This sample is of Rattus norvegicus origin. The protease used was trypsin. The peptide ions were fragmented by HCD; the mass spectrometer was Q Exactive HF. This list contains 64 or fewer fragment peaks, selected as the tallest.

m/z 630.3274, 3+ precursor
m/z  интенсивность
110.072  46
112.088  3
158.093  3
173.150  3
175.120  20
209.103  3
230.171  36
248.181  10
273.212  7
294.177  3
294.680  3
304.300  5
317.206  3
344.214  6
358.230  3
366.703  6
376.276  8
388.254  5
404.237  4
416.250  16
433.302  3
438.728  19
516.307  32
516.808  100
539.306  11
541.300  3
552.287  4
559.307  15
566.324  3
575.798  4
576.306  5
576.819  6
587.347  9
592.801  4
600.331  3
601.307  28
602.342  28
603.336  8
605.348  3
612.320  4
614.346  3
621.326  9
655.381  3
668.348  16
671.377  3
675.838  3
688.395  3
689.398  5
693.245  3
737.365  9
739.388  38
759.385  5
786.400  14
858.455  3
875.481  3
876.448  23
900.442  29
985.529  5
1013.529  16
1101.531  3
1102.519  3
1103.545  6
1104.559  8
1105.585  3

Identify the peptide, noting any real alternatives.
[+229.1629]-WPTGDNIHAEHQVR
Match confidence: 99%
Also possible: n/a

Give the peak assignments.
110.072 immonium H; 112.088 immonium R-NH3; 158.093 y1-NH3; 175.120 y1; 209.103 int HA; 230.171 whole tag; 388.254 a1; 416.250 b1; 438.728 y7²⁺; 539.306 y4; 552.287 y9²⁺; 575.798 b8²⁺; 614.346 b3; 668.348 y5; 671.377 b4; 675.838 b10²⁺; 737.365 y13²⁺; 739.388 y6; 786.400 b5; 876.448 y7; 900.442 b6; 985.529 a7; 1013.529 b7

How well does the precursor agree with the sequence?
A theoretical m/z of 630.3254 puts the error at +3.2 ppm.

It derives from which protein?
Pumilio homolog 1 (Pum1, A6ISP6), residues 110 to 123.

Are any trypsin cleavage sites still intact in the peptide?
No missed sites.